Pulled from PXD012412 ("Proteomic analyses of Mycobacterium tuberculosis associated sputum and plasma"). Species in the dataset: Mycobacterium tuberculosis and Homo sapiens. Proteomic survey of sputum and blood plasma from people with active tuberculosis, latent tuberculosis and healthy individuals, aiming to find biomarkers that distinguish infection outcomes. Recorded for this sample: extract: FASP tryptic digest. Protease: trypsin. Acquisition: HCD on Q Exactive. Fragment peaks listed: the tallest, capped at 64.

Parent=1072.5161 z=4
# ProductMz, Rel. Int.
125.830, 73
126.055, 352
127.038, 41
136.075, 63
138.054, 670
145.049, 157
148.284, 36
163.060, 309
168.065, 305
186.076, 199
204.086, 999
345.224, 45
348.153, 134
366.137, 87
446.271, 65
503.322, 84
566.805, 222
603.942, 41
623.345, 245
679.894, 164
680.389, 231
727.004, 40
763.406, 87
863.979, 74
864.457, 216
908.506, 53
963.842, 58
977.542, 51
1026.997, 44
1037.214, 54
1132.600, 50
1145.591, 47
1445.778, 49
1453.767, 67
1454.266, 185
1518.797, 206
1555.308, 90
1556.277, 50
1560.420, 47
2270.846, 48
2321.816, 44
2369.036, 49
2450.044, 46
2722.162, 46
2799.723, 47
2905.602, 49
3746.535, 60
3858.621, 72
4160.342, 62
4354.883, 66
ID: LSLHRPALEDLLLGSEAN[Glycan:HexNAc2Hex6]LTCTLTGLR with an M+2 precursor - strong, 90%
Mods: an N-glycan of composition HexNAc2Hex6 on N18
Elemental formula: C178H302N38O80S
Calculated monoisotopic mass: 4284.0452 Da
Share of listed intensity explained: 60%
Order not fixed by the main ion series: L1-D10, L13-A17, C21-L23, G25-R27
Labelled peaks:
HexNAc fragment 138.054
HexNAc-2H2O 168.065
HexNAc-H2O 186.076
HexNAc 204.086
y3 345.224
HexHexNAc 366.137
y4 446.271
b10 2+ 566.805
b11 2+ 623.345
b12 2+ 679.894
y7 763.406
b16-H2O 2+ 863.979
y8 864.457
b17 2+ 908.506
y9 977.542
Y1 3+ 1037.214
b10 1132.600
y11-NH3 1145.591
Y0 2+ 1453.767
Y0 2+ isotope 1454.266
Y1 2+ 1555.308